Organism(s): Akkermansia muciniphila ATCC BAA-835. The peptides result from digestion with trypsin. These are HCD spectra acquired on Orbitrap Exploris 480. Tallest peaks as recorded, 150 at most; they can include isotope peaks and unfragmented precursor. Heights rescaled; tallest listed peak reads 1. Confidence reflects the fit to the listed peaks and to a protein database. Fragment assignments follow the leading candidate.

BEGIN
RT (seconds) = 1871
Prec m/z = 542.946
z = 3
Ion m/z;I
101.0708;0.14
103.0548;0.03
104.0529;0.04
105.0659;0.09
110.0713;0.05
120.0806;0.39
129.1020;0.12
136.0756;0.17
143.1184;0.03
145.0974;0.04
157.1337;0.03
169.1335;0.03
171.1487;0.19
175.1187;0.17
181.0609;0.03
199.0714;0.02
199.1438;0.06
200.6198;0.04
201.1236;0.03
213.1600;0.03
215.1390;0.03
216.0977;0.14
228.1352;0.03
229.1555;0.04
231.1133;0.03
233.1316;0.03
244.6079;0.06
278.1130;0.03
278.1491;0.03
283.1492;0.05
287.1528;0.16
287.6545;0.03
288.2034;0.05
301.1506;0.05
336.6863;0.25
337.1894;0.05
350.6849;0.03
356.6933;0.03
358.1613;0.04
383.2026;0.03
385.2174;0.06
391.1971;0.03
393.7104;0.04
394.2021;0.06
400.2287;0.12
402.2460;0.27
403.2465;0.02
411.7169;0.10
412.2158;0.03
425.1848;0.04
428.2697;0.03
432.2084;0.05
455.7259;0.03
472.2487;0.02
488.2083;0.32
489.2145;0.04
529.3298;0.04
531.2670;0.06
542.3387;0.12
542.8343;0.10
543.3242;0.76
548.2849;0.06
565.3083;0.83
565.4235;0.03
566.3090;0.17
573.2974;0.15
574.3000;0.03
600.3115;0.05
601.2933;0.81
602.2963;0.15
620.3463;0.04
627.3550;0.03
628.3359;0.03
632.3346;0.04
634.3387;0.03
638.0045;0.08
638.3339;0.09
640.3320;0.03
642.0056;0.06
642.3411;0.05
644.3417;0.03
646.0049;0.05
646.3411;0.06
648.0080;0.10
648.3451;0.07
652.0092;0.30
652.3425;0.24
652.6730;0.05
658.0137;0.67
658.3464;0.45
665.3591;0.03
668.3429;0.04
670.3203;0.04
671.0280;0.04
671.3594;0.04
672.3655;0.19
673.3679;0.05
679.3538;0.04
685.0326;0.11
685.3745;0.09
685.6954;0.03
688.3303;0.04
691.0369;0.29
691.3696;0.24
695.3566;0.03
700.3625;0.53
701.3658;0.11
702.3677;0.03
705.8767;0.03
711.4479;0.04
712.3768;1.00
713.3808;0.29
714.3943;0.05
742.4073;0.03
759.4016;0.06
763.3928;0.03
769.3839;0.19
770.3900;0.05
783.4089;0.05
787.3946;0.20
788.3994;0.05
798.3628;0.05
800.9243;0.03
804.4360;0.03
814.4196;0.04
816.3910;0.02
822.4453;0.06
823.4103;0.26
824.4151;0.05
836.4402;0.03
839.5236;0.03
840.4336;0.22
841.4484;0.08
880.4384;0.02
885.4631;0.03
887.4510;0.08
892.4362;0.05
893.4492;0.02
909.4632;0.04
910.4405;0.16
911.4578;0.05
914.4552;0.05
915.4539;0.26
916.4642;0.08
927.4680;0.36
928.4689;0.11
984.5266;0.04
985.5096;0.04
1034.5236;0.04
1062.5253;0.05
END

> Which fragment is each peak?
- y(5), 712.3768
- y(4), 565.3083
- b(5), 601.2933
- b(6), 700.3625
- Imm-F, 120.0806
- y(7), 927.4680
- b(4), 488.2083
- y(5) M+1, 713.3808
- y(3), 402.2460
- y(6)-NH3, 823.4103
- b(8), 915.4539
- y(6), 840.4336
- b(7), 787.3946
- b(7)-H2O, 769.3839
- a(6), 672.3655
- y(4) M+1, 566.3090
- Imm-Y, 136.0756
- y(1), 175.1187
- y(7)-NH3, 910.4405
- b(5) M+1, 602.2963
- a(5), 573.2974
- internal SQ, 216.0977
- Imm-Q, 101.0708
- b(6) M+1, 701.3658
- y(7) M+1, 928.4689
- b(8) M+1, 916.4642
- b(7)++, 394.2021
- b(4)++, 244.6079
- a(7), 759.4016
- y(3)-NH3, 385.2174
- y(4)-NH3, 548.2849
- b(5)++, 301.1506
- b(7) M+1, 788.3994
- b(9), 1062.5253
- a(6) M+1, 673.3679
- y(2), 288.2034
- b(7)-H2O M+1, 770.3900
- y(6)-NH3 M+1, 824.4151
- b(11)++, 670.3203
- a(9), 1034.5236
- internal FYN, 425.1848
- b(4) M+1, 489.2145
- y(7)-H2O, 909.4632
- y(7)-NH3++, 455.7259
- y(5)++, 356.6933
- b(6)++, 350.6849
- a(5) M+1, 574.3000
- internal NI, 228.1352
- y(11)++, 705.8767
- y(5)-NH3, 695.3566
- internal YN, 278.1130
- internal IV, 213.1600
- internal YNI, 391.1971
- y(12)++, 763.3928
- b(6) M+2, 702.3677
- b(2)-H2O, 199.0714
- y(3) M+1, 403.2465

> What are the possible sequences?
TDRDIVSQFYNIR (99%)